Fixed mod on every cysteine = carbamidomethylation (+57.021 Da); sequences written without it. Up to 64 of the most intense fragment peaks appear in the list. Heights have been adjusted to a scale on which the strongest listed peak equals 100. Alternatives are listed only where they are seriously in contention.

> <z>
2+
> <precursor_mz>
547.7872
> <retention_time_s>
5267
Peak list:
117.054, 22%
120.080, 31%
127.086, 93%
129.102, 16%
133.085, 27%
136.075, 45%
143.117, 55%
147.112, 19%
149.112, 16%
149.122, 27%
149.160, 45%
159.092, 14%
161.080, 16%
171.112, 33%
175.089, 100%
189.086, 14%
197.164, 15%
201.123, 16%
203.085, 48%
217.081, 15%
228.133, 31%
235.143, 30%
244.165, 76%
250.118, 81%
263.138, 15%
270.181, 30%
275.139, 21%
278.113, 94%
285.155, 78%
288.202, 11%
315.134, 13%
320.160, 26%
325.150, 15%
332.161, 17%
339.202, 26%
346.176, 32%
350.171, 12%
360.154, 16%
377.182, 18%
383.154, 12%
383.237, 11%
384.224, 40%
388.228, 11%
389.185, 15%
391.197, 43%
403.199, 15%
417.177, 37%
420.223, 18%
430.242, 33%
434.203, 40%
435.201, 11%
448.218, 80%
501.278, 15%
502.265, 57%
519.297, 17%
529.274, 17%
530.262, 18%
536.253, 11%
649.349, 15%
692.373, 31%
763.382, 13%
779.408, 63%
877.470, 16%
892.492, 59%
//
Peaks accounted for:
y1 +K 147.112
y2 +P 244.165
y3 +W 430.242
y5 +YV 692.373
y6 +S 779.408
y7 +L 892.492
b2 +AM 203.085
b4 +LS 403.199
y1-H2O 129.102
a2 175.089
internal-MLS 332.161
internal-SYV 350.171
imm. Y 136.075
imm. W 159.092
Peptide candidates:
- AMLSYVWPK (99%)
Modified residues: none; Molecular formula: C53H79N11O12S; Calculated mass: 1093.5630 Da; Precursor error: -2.9 ppm; Bonds covered: 6 of 8; Organism: Homo sapiens; Order not fixed by the main ion series: A1-M2, Y5-V6

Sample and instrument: Taxon: Homo sapiens. The sample: material: retinal pigment epithelium, organelle-enriched fraction; clinical group: no AMD (Minnesota Grading System stage 1). Protein digestion was performed with trypsin. These spectra were measured on Orbitrap Fusion Lumos.